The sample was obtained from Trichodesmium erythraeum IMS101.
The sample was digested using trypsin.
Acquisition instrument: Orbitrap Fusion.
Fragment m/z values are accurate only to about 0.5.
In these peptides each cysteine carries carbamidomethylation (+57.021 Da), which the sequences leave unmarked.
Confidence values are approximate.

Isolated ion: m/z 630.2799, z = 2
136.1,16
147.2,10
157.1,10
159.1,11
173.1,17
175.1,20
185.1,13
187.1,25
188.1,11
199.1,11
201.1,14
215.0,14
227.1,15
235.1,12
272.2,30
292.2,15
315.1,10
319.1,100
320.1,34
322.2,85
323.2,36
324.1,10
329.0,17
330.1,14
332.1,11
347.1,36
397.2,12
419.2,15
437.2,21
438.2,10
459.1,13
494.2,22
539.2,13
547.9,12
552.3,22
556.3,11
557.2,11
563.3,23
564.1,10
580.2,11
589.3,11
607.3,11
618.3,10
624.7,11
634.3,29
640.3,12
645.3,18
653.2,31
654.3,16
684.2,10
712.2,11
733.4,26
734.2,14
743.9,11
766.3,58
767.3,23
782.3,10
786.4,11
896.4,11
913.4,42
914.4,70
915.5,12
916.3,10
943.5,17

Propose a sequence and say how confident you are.
CWFLTDDFR
Posterior probability: 99%

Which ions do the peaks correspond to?
175.1 y1 | 322.2 y2 | 437.2 y3 | 552.3 y4 | 653.2 y5 | 766.3 y6 | 913.4 y7 | 347.1 b2 | 494.2 b3 | 607.3 b4 | 157.1 y1-H2O | 419.2 y3-H2O | 896.4 y7-NH3 | 329.0 b2-H2O | 589.3 b4-H2O | 319.1 a2 | 159.1 imm W | 654.3 y5 M+1 | 767.3 y6 M+1

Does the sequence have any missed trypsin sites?
No site was missed.